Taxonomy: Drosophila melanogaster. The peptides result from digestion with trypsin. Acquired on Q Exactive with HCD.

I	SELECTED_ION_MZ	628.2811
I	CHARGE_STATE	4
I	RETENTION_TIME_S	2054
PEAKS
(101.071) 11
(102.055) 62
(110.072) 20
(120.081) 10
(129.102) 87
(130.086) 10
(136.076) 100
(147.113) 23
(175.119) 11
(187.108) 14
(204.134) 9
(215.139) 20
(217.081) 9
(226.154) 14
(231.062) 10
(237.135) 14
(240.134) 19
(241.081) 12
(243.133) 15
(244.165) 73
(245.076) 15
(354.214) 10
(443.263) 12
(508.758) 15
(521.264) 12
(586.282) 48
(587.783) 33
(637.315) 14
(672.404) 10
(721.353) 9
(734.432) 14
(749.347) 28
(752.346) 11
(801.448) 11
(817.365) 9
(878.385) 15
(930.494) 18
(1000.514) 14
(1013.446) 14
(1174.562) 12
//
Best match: KVGADDYEEDDVDEEETKAQPK
P(correct): 0.99
Modifications: none; Calculated monoisotopic mass: 2509.0980 Da; Mass error: -1.1 ppm; Cleavages seen: 12 of 21; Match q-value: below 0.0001; Precursor neutral mass: 2509.095 Da; Residues whose order the peaks leave open: K1-D6, D13-E14, T17-K18, A19-Q20
Peak labels: 101.071 is imm Q; 102.055 is imm E; 129.102 is y1-H2O; 130.086 is y1-NH3; 136.076 is imm Y; 147.113 is y1; 217.081 is internal-ED-CO; 226.154 is y2-H2O; 231.062 is internal-DD; 244.165 is y2; 245.076 is internal-ED; 354.214 is y3-H2O; 443.263 is y4; 521.264 is y9-H2O²⁺; 586.282 is b6; 587.783 is y10²⁺; 637.315 is y11²⁺; 672.404 is y6; 721.353 is a7; 749.347 is b7; 752.346 is y13²⁺; 801.448 is y7; 878.385 is b8; 930.494 is y8; 1174.562 is y10